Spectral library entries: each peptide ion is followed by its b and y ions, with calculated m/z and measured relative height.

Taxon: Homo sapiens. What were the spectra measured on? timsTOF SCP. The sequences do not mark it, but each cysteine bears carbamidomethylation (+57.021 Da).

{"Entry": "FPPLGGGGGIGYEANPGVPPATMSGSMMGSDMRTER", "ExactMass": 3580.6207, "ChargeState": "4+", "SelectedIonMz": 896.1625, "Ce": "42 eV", "masses": [342.181,455.265,683.351,740.373,853.457,874.365,910.478,922.892,971.418,1097.989,1273.621,1387.664], "heights": [0.783,0.303,0.401,0.164,0.355,0.579,0.599,0.276,0.691,1.000,0.066,0.401], "assignment": ["b3","b4","b8","b9","b10","y16(2+)","b11","y17(2+)","y18(2+)","y21(2+)","b14","b15"]}

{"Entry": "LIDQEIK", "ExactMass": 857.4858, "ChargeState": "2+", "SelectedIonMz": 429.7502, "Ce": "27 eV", "masses": [227.175,260.197,342.202,470.261,517.298,599.304,632.325,745.409], "heights": [0.019,0.193,0.093,0.481,0.558,0.165,1.000,0.551], "assignment": ["b2","y2","b3","b4","y4","b5","y5","y6"]}

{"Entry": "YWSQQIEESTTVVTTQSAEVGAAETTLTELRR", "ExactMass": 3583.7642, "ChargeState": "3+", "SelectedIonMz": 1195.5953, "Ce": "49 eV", "masses": [350.150,559.812,565.241,693.299,806.383,1064.468,1116.595], "heights": [0.794,1.000,0.673,0.187,0.561,0.523,0.701], "assignment": ["b2","y9(2+)","b4","b5","b6","b8","y21(2+)"]}

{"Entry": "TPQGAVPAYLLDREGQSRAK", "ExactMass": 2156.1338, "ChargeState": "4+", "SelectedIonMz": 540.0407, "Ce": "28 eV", "masses": [327.166,384.188,455.225,461.283,466.257,523.771,554.293,580.313,636.855,646.363,718.386,722.383,753.905,802.431,885.446], "heights": [0.585,0.157,0.458,0.297,0.373,0.644,1.000,0.962,0.458,0.407,0.496,0.445,0.432,0.563,0.373], "assignment": ["b3","b4","b5","y4","y8(2+)","y9(2+)","b6","y10(2+)","y11(2+)","y6","y12(2+)","b8","y13(2+)","y14(2+)","b9"]}

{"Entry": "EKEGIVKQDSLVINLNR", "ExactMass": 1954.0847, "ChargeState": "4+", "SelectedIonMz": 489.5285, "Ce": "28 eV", "masses": [387.187,402.246,516.289,557.293,614.333,629.373,656.361,663.867,728.441,756.449], "heights": [0.620,0.796,0.965,0.487,0.814,1.000,0.628,0.734,0.611,0.274], "assignment": ["b3","y3","y4","b5","b11(2+)","y5","b6","b12(2+)","y6","y13(2+)"]}

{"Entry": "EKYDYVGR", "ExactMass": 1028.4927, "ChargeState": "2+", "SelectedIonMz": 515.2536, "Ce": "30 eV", "masses": [232.140,331.209,421.208,494.272,536.235,609.299,772.362,798.367,855.388], "heights": [0.235,0.343,0.267,0.261,0.299,0.422,1.000,0.273,0.179], "assignment": ["y2","y3","b3","y4","b4","y5","y6","b6","b7"]}

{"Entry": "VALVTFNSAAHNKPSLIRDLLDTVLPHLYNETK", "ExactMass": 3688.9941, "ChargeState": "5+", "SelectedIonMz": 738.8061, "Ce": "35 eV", "masses": [248.160,284.197,501.256,654.309,745.424,767.393,828.454,904.452,1001.505,1114.589,1233.192], "heights": [0.610,0.349,0.686,0.244,0.337,0.442,1.000,0.459,0.407,0.297,0.651], "assignment": ["y2","b3","y8(2+)","y5","b7","y6","y14(2+)","y7","y8","y9","y21(2+)"]}

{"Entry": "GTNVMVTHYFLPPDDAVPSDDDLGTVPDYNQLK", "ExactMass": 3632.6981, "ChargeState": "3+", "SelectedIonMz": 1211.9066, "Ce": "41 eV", "masses": [502.298,796.876,877.441,888.918,929.446,938.452,1134.579,1137.524,1186.050,1263.619,1379.139], "heights": [0.615,0.299,0.803,0.940,0.667,0.795,0.350,0.521,1.000,0.649,0.214], "assignment": ["y4","y14(2+)","y7","y16(2+)","b17(2+)","y17(2+)","y10","y21(2+)","y22(2+)","b11","b26(2+)"]}

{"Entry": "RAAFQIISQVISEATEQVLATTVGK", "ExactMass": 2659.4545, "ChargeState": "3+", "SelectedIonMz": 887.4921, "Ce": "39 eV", "masses": [404.250,574.310,576.335,800.478,1015.568,1114.637,1146.636], "heights": [0.795,0.630,0.504,1.000,0.213,0.433,0.449], "assignment": ["y4","b5","y6","b7","b9","b10","y11"]}

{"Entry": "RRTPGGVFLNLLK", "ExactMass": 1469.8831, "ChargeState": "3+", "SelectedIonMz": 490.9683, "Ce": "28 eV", "masses": [260.197,373.281,414.257,436.248,487.324,492.791,549.812,600.408,606.354,662.896,747.476], "heights": [0.409,0.550,0.477,1.000,0.550,1.000,0.953,0.731,0.899,0.832,0.685], "assignment": ["y2","y3","b3","b8(2+)","y4","b9(2+)","b10(2+)","y5","b11(2+)","b12(2+)","y6"]}

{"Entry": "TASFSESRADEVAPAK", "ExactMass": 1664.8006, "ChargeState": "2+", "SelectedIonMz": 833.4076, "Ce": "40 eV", "masses": [218.150,315.203,386.240,407.193,485.308,614.351,729.378,1052.464,1280.575,1351.612], "heights": [0.452,0.789,1.000,0.692,0.760,0.654,0.327,0.567,0.336,0.481], "assignment": ["y2","y3","y4","b4","y5","y6","y7","b10","b12","b13"]}

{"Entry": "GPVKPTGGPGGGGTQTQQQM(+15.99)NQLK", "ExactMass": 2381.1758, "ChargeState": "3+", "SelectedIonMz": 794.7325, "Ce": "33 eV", "masses": [382.245,388.255,502.298,517.258,560.791,580.345,624.820,637.367,649.334,675.344,682.335,694.388,739.357,739.373,777.392,803.403,848.462,873.415,901.926,905.451,905.484,962.505,997.971,1000.976,1019.527,1033.510,1062.000,1120.575,1134.557,1248.633,1262.616], "heights": [0.423,0.624,0.409,1.000,0.423,0.356,0.570,0.711,0.792,0.785,0.564,0.846,0.604,0.618,0.618,0.665,0.235,0.745,0.665,0.671,0.148,0.349,0.503,0.678,0.409,0.671,0.503,0.389,0.409,0.503,0.450], "assignment": ["b4","y3","y4","y8(2+)","b14(2+)","b6","b15(2+)","b7","y5","b16(2+)","y11(2+)","b8","y13(2+)","b17(2+)","y6","b18(2+)","b10","y17(2+)","y18(2+)","y7","b11","b12","b21(2+)","y20(2+)","b13","y8","b22(2+)","b14","y9","b15","y10"]}